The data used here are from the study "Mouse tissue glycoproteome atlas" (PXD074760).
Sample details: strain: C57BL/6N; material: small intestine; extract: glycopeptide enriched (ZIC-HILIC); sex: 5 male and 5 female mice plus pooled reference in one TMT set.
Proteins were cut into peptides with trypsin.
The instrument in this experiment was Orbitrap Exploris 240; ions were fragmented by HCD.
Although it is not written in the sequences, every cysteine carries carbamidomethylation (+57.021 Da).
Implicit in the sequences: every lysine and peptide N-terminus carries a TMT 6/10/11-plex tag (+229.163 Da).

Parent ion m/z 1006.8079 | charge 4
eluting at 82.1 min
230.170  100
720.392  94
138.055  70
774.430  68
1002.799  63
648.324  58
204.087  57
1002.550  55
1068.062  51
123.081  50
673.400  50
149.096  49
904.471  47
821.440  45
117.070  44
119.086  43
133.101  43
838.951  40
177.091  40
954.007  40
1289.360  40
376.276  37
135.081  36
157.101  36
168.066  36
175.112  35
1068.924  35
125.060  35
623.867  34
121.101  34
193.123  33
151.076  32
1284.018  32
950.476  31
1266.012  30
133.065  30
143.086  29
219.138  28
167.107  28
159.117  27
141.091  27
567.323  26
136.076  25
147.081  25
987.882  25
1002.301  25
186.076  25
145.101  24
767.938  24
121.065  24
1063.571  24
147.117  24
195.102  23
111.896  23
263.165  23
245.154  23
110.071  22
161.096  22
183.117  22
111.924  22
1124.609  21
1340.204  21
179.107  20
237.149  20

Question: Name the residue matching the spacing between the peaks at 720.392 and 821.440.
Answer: Difference 101.048, in line with threonine (T) (residue mass 101.048).

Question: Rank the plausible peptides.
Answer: {"ATMDAGKLVSDEMVVELIEKNLETPSCK": 0.99}

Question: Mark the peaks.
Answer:
y1: 376.276
y4: 720.392
y5: 821.440
y6: 950.476
y7: 1063.571
y9(2+): 767.938
y19(2+): 1340.204
b4: 648.324
b7(2+): 567.323
b8(2+): 623.867
b9(2+): 673.400
b11(2+): 774.430
b12(2+): 838.951
b13(2+): 904.471
b14(2+): 954.007
b16(2+): 1068.062
b17(2+): 1124.609
b21(3+): 987.882
prec-H2O(4+): 1002.301
prec-NH3(4+): 1002.550
intact tag: 230.170
prec-NH3(4+) isotope: 1002.799

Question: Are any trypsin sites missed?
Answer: 2 in total, after K7 and K20.

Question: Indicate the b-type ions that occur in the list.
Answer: b4, b7, b8, b9, b11, b12, b13, b14, b16, b17 and b21.